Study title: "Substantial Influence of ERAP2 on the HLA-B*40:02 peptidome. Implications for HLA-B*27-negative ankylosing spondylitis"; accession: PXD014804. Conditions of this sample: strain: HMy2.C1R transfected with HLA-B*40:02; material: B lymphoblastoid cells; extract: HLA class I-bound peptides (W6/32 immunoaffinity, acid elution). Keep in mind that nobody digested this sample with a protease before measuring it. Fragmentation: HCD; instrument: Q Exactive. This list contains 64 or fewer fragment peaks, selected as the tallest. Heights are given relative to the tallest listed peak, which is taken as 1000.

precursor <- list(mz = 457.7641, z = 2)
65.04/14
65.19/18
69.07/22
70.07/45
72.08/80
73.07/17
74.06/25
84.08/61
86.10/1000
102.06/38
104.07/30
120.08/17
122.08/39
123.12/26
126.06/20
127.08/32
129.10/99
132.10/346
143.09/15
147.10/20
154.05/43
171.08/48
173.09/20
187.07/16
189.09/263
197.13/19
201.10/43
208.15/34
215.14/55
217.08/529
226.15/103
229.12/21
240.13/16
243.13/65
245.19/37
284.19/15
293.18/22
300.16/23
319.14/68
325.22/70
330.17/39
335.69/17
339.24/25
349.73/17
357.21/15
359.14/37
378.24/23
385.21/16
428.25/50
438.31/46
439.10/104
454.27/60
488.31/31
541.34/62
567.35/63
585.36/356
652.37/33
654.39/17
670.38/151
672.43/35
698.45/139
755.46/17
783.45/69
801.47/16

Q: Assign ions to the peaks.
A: 70.07 -> imm P, 72.08 -> imm V, 84.08 -> imm K-NH3, 86.10 -> imm L/I, 102.06 -> imm E, 132.10 -> y(1), 189.09 -> a(2), 217.08 -> b(2), 226.15 -> internal PK, 229.12 -> internal VE, 243.13 -> y(2)-H2O, 293.18 -> y(5) 2+, 325.22 -> internal PKV, 330.17 -> b(3), 339.24 -> internal LPK, 349.73 -> y(6) 2+, 357.21 -> internal KVE, 438.31 -> internal LPKV, 454.27 -> internal PKVE, 488.31 -> y(4), 567.35 -> y(5)-H2O, 585.36 -> y(5), 698.45 -> y(6)

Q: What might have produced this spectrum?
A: SELPKVEL - 85%; or SEIPEKVI - 10%
The evidence is split between these peptides.

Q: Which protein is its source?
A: N6-Methyl-AMP deaminase (MAPDA, Q6DHV7), residues 16 to 23.

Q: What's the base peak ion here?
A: m/z 86.10: imm L/I, the immonium ion of leucine or isoleucine.